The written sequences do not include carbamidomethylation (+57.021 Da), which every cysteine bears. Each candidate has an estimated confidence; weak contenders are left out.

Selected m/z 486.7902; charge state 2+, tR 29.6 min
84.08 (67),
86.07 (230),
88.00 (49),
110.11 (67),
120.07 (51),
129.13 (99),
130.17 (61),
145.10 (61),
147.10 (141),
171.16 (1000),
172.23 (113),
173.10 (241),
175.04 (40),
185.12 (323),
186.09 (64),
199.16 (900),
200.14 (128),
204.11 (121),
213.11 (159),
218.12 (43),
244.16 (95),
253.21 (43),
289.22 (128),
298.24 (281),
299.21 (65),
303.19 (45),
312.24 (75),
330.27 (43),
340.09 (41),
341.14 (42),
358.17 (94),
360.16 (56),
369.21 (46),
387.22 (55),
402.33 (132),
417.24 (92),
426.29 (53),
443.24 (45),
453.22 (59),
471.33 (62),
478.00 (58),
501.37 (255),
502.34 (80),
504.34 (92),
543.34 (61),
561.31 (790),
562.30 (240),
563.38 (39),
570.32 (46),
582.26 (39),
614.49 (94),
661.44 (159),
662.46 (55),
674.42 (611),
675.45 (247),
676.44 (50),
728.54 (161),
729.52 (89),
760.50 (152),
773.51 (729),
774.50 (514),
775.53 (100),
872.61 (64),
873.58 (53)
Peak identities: 147.10 y1 | 253.21 y4++ | 562.30 y5 | 774.50 y7 | 199.16 b2 | 298.24 b3 | 129.13 y1-H2O | 171.16 a2 | 244.16 y2-H2O or y4-H2O++ | 478.00 precursor-H2O++ | 86.07 immonium L/I | 563.38 y5 M+1 | 775.53 y7 M+1
Assignment: VVVLGDKDK (confidence 99%)
Modified residues: none; Error: +0.7 ppm; Bonds covered: 5 of 8; Organism: Homo sapiens

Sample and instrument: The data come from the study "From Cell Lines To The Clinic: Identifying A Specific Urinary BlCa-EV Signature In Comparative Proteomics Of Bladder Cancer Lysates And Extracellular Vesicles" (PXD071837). The biological material was derived from Homo sapiens. Enzymatic digestion was performed using trypsin. Data were collected with HCD fragmentation on Orbitrap Eclipse. Low-resolution MS/MS; allow 0.5 m/z on fragment masses.